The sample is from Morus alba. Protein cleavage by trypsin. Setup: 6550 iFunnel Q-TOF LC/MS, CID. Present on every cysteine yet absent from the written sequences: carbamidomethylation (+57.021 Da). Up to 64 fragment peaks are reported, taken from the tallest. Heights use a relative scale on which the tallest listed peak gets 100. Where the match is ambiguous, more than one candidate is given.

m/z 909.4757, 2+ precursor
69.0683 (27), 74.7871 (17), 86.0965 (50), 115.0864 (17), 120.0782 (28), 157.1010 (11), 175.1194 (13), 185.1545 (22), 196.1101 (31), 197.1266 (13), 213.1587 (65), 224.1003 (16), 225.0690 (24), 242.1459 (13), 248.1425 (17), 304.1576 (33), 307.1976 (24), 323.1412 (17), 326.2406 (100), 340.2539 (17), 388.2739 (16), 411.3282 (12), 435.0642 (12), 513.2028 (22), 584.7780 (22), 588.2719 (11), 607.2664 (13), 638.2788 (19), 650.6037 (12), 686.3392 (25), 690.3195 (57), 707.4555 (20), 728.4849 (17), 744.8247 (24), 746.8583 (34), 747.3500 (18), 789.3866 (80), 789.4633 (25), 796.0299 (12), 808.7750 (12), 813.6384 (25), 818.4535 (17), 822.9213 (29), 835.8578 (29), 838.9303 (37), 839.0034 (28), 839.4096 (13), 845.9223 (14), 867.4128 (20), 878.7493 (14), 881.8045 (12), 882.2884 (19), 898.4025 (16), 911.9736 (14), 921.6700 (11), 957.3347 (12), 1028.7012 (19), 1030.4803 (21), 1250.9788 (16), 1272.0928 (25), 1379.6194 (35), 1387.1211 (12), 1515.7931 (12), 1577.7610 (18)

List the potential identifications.
IVIIPDHYIFTSDER (confident)

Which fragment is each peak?
86.0965 (L/I immonium), 120.0782 (F immonium), 175.1194 (y1), 213.1587 (b2), 304.1576 (y2), 326.2406 (b3), 607.2664 (y5), 690.3195 (y11^2+), 746.8583 (y12^2+), 867.4128 (y7), 1030.4803 (y8), 1379.6194 (y11)

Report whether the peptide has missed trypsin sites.
There are none.

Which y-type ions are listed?
y1, y2, y5, y7, y8, y11 and y12.

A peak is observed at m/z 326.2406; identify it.
The peak at m/z 326.2406 comes from b3, that is, the first 3 residues (IVI), charge 1+.